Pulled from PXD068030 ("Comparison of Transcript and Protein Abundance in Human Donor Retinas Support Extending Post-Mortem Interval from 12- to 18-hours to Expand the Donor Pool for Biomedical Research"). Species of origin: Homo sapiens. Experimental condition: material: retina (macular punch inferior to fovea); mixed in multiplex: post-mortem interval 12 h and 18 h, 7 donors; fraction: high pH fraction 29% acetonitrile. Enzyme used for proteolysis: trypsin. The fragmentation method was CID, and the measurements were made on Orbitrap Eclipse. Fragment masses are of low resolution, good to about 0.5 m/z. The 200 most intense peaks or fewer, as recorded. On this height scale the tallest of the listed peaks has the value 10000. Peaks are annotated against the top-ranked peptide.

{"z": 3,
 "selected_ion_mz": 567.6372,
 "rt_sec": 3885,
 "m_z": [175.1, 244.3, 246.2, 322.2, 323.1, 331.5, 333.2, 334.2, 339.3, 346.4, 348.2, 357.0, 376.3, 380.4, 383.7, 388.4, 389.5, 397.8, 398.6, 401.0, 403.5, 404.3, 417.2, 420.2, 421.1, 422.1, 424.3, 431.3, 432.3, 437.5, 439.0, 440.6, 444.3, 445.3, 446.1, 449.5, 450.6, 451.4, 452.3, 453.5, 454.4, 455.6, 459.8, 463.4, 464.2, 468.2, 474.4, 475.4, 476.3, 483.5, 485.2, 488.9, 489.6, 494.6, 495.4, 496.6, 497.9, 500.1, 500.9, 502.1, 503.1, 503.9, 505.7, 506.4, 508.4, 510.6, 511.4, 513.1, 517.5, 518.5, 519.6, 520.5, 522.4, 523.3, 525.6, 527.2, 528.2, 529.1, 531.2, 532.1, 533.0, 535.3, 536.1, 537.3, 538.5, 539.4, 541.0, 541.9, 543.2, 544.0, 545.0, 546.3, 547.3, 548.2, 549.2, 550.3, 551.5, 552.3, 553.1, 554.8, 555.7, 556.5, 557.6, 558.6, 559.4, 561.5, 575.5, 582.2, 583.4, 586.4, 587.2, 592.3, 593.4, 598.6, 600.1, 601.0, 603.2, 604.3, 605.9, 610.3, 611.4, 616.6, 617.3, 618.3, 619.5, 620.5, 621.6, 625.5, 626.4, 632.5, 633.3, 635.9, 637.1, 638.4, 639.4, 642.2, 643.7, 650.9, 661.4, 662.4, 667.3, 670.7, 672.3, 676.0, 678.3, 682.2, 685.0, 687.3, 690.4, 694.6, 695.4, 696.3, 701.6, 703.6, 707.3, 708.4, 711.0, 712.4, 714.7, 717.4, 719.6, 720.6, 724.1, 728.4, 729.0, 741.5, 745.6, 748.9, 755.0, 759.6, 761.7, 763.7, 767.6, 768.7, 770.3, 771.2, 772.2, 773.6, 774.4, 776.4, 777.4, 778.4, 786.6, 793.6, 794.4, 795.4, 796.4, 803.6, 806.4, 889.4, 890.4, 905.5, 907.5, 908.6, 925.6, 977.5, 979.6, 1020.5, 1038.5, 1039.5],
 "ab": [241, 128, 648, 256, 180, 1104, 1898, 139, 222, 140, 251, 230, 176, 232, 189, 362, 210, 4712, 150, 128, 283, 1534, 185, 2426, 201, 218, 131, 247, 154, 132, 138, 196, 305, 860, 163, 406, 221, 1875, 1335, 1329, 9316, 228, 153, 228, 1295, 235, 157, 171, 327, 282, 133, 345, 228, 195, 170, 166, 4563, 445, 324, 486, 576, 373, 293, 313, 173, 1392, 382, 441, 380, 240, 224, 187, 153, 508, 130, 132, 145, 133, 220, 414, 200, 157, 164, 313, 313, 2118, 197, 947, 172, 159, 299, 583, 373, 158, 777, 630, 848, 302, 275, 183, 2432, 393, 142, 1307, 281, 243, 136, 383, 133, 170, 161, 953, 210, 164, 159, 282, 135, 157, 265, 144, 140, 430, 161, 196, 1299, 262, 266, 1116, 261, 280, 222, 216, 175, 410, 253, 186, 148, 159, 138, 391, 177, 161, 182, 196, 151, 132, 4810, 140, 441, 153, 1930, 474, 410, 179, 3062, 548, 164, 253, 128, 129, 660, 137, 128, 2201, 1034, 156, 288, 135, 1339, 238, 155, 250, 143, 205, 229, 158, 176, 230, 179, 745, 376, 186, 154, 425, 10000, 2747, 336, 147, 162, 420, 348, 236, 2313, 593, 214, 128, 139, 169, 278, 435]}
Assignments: y1 (175.1), y2 (246.2), y3 (333.2), y4 (464.2), y5 (592.3), y6 (707.3), y7++ (397.8), y8 (907.5), y12++ (625.5), b2 (551.5), b3 (638.4), b4 (695.4), b7++ (497.9), b8++ (555.7), b9++ (619.5), b10++ (685.0), b11++ (728.4), b12-H2O++ (755.0), b6-H2O++ or y8-H2O++ (445.3), y8++ or b6++ (454.4), y7 or b5 (794.4), y5 iso1 (593.4), b4 iso1 (696.3), y6 iso1 (708.4), y8 iso1 (908.6)
Suggested sequence: (+304.21)-FVSGVLSDQMSAR
Reliability: near certain, 99%
Competing matches: -
Mass error: +0.6 ppm
Explained intensity: 50%
Bond coverage: 12 of 12
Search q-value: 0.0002
Protein: Glucose-6-phosphate exchanger SLC37A4 (SLC37A4, O43826)
Organism: Homo sapiens
Observed mass: 1699.890 Da
Order taken from the database: none